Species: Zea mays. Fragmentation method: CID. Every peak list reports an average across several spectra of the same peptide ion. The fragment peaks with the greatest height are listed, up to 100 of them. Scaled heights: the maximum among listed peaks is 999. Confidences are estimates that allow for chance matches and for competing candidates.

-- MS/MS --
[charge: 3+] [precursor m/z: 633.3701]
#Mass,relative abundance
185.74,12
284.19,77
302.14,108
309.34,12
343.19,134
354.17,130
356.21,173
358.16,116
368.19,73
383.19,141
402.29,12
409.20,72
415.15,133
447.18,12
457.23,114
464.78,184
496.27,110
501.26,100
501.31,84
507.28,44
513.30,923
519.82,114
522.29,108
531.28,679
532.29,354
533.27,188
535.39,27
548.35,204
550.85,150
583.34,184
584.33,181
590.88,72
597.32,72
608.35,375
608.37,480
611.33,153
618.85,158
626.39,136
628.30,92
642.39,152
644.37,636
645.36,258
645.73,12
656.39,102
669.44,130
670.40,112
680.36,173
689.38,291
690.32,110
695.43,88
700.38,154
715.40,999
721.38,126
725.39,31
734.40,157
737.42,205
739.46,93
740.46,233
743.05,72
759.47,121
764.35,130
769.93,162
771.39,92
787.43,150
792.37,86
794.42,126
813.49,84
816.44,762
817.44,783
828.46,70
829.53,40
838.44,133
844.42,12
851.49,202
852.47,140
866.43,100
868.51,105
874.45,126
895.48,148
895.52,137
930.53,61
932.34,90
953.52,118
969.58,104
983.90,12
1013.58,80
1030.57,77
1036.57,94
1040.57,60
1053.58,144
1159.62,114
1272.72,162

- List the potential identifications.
  IQTAVLIETLTALGAEVR, 0.99

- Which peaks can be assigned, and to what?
  y5 531.28, y6 644.37, y7 715.40, y8 816.44, y10 1030.57, y11 1159.62, y12 1272.72, b3 343.19, b5 513.30, b6 626.39, b7 739.46, b8 868.51, b9 969.58, y4-NH3 457.23, y10-NH3 1013.58, y10-NH3^2+ 507.28, y14-NH3^2+ 734.40, y15-NH3^2+ 769.93, b5-NH3 496.27, b6-H2O 608.37, b8-NH3 851.49, int. AVL 284.19, y5 isotope 532.29, y6 isotope 645.36, y8 isotope 817.44

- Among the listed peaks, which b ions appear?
  b3, b5, b6, b7, b8 and b9.

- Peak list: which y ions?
  y5, y6, y7, y8, y10, y11 and y12.